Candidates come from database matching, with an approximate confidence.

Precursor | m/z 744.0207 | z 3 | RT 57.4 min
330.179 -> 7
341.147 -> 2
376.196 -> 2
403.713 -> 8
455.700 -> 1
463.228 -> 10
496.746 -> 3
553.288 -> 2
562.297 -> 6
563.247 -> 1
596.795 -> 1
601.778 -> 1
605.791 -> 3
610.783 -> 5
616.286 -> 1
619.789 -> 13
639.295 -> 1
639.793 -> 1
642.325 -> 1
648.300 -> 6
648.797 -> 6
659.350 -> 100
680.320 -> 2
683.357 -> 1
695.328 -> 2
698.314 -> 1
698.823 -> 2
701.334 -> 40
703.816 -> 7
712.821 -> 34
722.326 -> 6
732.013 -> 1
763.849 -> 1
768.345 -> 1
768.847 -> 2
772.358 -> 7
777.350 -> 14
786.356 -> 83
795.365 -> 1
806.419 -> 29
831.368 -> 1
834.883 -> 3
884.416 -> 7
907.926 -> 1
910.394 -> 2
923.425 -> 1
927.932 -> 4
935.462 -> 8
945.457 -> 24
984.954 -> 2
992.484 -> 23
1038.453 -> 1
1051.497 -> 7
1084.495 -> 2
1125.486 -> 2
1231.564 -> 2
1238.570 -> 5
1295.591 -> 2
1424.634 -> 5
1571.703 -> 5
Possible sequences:
#1 GAPDPRVDDDSLGEFPVSNSR (99%)
Monoisotopic mass: 2229.0298 Da
Mass error: +4.7 ppm
Intensity explained: 92%
Backbone bonds with an ion: 13 of 20
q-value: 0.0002
Organism: Mus musculus
Precursor neutral mass: 2229.040 Da
Peaks accounted for: 376.196 = y3, 463.228 = y4, 562.297 = y5, 659.350 = y6, 330.179 = y6(2+), 806.419 = y7, 403.713 = y7(2+), 935.462 = y8, 992.484 = y9, 496.746 = y9(2+), 553.288 = y10(2+), 945.457 = y17(2+), 1051.497 = y19(2+), 701.334 = y19(3+), 341.147 = b4, 923.425 = b9, 1038.453 = b10, 1125.486 = b11, 563.247 = b11(2+), 1238.570 = b12, 619.789 = b12(2+), 1295.591 = b13, 648.300 = b13(2+), 1424.634 = b14, 712.821 = b14(2+), 1571.703 = b15, 786.356 = b15(2+), 834.883 = b16(2+), 884.416 = b17(2+), 927.932 = b18(2+), 984.954 = b19(2+), 642.325 = y6-NH3, 610.783 = b12-H2O(2+), 639.295 = b13-H2O(2+), 703.816 = b14-H2O(2+), 777.350 = b15-H2O(2+), 698.314 = PRVDDD internal, 639.793 = b13-H2O(2+) M+1, 648.797 = b13(2+) M+1

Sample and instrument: The sample comes from Mus musculus. Recorded for this sample: strain: mouse embryonic stem cells; material: nuclear extract; treatment: DSSO cross-linking; extract: anti-ARID1A immunoprecipitation, high-pH reversed-phase fractionated. The protease here was trypsin. Acquired on Orbitrap Fusion Lumos with CID.